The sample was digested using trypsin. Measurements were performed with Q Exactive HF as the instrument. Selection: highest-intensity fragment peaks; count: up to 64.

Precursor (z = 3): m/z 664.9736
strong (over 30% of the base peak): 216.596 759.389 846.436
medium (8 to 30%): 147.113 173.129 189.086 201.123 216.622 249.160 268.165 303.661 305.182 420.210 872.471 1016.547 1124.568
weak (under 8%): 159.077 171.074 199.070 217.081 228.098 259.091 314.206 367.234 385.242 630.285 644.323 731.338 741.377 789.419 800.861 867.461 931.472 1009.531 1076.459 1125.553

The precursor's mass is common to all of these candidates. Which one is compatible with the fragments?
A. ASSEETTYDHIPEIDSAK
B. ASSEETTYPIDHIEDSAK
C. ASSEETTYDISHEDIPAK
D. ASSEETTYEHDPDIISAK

It is A, ASSEETTYDHIPEIDSAK.

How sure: secure, 99%
Fragment annotation:
759.389	y7
201.123	y2-NH3
147.113	y1
305.182	y3
189.086	SE-CO internal
872.471	y8
1124.568	y10
420.210	y4
741.377	y7-H2O
159.077	b2
217.081	SE internal
259.091	EE internal
1009.531	y9
199.070	SE-H2O internal
228.098	b3-H2O
644.323	y11++